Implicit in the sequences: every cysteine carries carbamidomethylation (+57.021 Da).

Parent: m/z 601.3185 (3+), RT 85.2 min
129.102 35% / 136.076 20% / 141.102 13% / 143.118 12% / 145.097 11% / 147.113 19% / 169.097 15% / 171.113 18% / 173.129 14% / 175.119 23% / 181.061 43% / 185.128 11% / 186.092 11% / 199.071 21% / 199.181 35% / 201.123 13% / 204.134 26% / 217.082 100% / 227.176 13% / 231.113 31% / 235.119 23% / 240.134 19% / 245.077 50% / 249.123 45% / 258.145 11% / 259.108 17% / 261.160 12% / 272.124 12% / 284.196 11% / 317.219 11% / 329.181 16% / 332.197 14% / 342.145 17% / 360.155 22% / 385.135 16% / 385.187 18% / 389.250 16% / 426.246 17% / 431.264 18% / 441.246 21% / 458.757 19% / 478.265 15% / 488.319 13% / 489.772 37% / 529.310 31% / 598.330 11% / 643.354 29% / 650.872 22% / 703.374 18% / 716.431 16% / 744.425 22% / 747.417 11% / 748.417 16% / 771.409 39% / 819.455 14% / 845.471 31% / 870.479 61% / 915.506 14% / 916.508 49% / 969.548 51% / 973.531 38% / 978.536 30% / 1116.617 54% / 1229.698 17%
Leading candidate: DEGTVALFVVQNPERK (very high)
PTMs: none; Elemental formula: C79H128N22O26; Mass error: -1.9 ppm; Intensity explained: 40%; Source protein: 3-hydroxyanthranilate 3,4-dioxygenase (HAAO, A0A8C4GEC1); Location: 270-285; Observed mass: 1800.934 Da; Order taken from the database: D1-E2, G3-V5, P13-R15
Identified fragments: 129.10 y1-H2O; 147.11 y1; 217.08 a2; 240.13 internal GTV-H2O; 245.08 b2; 258.15 internal GTV; 284.20 internal VAL; 329.18 internal GTVA; 332.20 internal ALF; 385.14 b4-H2O; 441.25 internal VVQN; 529.31 y4; 643.35 y5; 650.87 y11++; 771.41 y6; 870.48 y7; 969.55 y8; 1116.62 y9; 1229.70 y10
Apparently also in the isolation window: EFTAFNDPHEALNLGK, 3+, precursor 601.63. Ions: 204.13 y2; 317.22 y3; 431.26 y4; 744.43 y7; 978.54 y9

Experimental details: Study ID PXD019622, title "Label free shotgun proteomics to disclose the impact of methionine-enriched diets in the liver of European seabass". In terms of species, the sample is from Dicentrarchus labrax. Experimental condition: material: liver; time: 85 days of feeding. Peptides were produced with trypsin as the protease. The instrument used was Q Exactive.